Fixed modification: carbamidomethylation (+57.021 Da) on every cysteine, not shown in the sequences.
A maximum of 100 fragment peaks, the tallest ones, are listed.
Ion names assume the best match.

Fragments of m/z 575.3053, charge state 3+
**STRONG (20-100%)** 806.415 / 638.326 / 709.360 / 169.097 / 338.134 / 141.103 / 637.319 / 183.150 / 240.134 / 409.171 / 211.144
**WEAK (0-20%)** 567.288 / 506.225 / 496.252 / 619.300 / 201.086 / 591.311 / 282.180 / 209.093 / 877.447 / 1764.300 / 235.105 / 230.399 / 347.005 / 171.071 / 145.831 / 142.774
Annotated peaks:
mz,ion
496.25,y4
567.29,y5 +A
638.33,y6 +A
709.36,y7 +A
806.42,y8 +P
877.45,y9 +A
637.32,b6
209.09,b2-H2O
338.13,b3-H2O
409.17,b4-H2O
506.23,b5-H2O
141.10,internal-AP-CO
169.10,internal-AP
183.15,internal-PL-CO
201.09,internal-EA
211.14,internal-PL
240.13,internal-APA
282.18,internal-APL
Proposed peptide: EPEAPLPLAPAAASFSR, very likely
Modifications: none; Elemental formula: C78H122N20O24; Error: -0.0 ppm; Explained intensity: 90%; Backbone bonds with an ion: 7 of 16; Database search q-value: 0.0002; Taxon: Verticillium dahliae; Observed mass: 1722.894 Da

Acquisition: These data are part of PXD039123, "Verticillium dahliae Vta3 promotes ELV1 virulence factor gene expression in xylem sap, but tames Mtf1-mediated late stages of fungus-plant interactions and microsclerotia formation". Species of origin: Verticillium dahliae JR2. Recorded for this sample: strain: JR2; material: mycelium; medium: potato dextrose medium; time: 5 days growth; extract: GFP-Trap pull-down eluate. The protein sample was treated with trypsin for digestion. Measurements were performed with Q Exactive HF as the instrument. These are deconvoluted peaks, so an ion of higher charge, the precursor included, can appear at its 1+ m/z.